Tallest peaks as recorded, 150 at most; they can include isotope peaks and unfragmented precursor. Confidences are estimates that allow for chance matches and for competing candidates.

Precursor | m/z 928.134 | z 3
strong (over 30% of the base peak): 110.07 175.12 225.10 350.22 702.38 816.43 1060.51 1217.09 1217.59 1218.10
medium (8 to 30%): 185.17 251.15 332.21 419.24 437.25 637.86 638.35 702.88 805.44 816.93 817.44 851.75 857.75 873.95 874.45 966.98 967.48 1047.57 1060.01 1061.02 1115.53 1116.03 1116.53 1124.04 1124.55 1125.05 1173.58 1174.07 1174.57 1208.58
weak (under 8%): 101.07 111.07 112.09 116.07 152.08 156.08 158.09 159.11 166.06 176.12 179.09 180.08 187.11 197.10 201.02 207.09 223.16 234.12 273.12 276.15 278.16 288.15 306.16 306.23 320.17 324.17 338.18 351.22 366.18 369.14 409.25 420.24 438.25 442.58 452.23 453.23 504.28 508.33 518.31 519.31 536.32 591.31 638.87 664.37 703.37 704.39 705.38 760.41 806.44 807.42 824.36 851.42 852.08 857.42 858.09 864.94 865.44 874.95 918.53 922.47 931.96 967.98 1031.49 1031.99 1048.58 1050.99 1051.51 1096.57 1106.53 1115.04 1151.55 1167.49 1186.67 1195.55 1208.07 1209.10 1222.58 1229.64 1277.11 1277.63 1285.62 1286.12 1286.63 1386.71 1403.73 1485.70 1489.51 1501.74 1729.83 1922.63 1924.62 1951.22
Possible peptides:
* VLHSVQGEADDLDEARELTLSTIDR | 0.99
Chemical formula: C116H192N34O45; Monoisotopic mass: 2781.3781 Da; Intensity explained: 89%; Bonds covered: 18 of 24; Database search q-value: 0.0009; Cleavage: one end was not made by the enzyme; Stretches of unproven order: V1-L2, A9-D10, L12-D13, A15-R16, T22-D24
Peak identities:
101.07	Imm-Q
110.07	Imm-H
111.07	Imm-H 13C
112.09	Imm-R-NH3
158.09	y1-NH3
159.11	int SV-CO
175.12	y1
176.12	y1 13C
185.17	a2
187.11	int SV
197.10	int HS-CO
207.09	int HS-H2O
223.16	int LH-CO
225.10	int HS
251.15	int LH
273.12	y2-NH3
306.16	int HSV-H2O
320.17	int LHS-H2O
324.17	int HSV
332.21	b3-H2O
338.18	int LHS
350.22	b3
351.22	b3 13C
419.24	b4-H2O
420.24	b4-H2O 13C
437.25	b4
438.25	b4 13C
452.23	int HSVQ
453.23	int HSVQ 13C
504.28	y4
518.31	b5-H2O
519.31	b5-H2O 13C
536.32	b5
591.31	y5
637.86	y11(2+)
638.35	y11(2+) 13C
664.37	b6
702.38	y12(2+)
702.88	y12(2+) 13C
704.39	y6
705.38	y6 13C
805.44	y7
806.44	y7 13C
807.42	y14-H2O(2+)
816.43	y14(2+)
816.93	y14(2+) 13C
817.44	y14(2+) 13C2
857.42	y23(3+)
857.75	y23(3+) 13C
858.09	y23(3+) 13C2
864.94	y15-H2O(2+)
865.44	y15-H2O(2+) 13C
873.95	y15(2+)
874.45	y15(2+) 13C
874.95	y15(2+) 13C2
918.53	y8
922.47	precursor-NH3(3+)
966.98	y17(2+)
967.48	y17(2+) 13C
967.98	y17(2+) 13C2
1031.49	y18(2+)
1031.99	y18(2+) 13C
1047.57	y9
1048.58	y9 13C
1050.99	y19-H2O(2+)
1060.01	y19(2+)
1060.51	y19(2+) 13C
1061.02	y19(2+) 13C2
1115.04	y20-H2O(2+)
1115.53	y20-NH3(2+)
1116.03	y20-NH3(2+) 13C
1116.53	y20-NH3(2+) 13C2
1124.04	y20(2+)
1124.55	y20(2+) 13C
1125.05	y20(2+) 13C2
1151.55	b11
1173.58	y21(2+)
1174.07	y21(2+) 13C
1174.57	y21(2+) 13C2
1208.07	y22-H2O(2+)
1208.58	y22-NH3(2+)
1217.09	y22(2+)
1217.59	y22(2+) 13C
1218.10	y22(2+) 13C2
1277.11	y23-NH3(2+)
1285.62	y23(2+)
1286.12	y23(2+) 13C
1386.71	y12-NH3
1403.73	y12
1501.74	y13-NH3

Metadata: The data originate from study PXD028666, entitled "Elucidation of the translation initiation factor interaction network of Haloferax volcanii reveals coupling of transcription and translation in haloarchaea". Organism of origin: Haloferax volcanii. Proteins were subjected to digestion with trypsin. These are HCD spectra acquired on LTQ Orbitrap Velos.